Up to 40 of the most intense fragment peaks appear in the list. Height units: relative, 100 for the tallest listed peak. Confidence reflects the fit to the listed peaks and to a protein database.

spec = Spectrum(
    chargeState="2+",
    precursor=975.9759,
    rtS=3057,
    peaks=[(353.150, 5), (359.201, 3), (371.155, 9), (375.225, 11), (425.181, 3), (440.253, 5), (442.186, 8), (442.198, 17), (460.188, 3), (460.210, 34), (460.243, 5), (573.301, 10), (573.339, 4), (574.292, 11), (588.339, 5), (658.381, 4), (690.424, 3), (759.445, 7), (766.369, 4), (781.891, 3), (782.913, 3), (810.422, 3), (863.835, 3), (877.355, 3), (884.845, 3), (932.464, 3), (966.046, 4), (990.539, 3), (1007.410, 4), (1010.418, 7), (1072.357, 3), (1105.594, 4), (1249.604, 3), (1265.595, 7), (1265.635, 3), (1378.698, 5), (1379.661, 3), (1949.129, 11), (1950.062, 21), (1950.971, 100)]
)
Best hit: (ac)-ASSTALIC(cam)DTEAWKDLK [highly likely]
Modified residues: acetylation on the N-terminus and carbamidomethylation on C8; Theoretical neutral mass: 1949.9404 Da; Mass error: -1.6 ppm; Share of listed intensity explained: 57%; Bond coverage: 6 of 16; Protein match: Glucose-6-phosphate isomerase, cytosolic (PGIC, P34795); Location: 2-18; Residues whose order the peaks leave open: A1-T4, C8-D9, T10-K14, D15-K17
Interpreted peaks: 375.23 y3, 990.54 y8, 1265.60 y10, 1378.70 y11, 781.89 y13 2+, 460.21 b5, 573.30 b6, 371.16 b4-H2O, 442.20 b5-H2O, 1950.97 parent

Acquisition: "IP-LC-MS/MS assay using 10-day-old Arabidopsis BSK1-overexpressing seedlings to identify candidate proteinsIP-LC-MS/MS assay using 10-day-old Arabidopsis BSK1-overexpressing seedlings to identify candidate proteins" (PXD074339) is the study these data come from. The sample was sourced from Arabidopsis thaliana. Conditions of this sample: material: seedlings; time: 10 days; extract: anti-GFP immunoprecipitation. Protein digestion was performed with trypsin. Precursors were fragmented using CID; instrument: timsTOF Pro.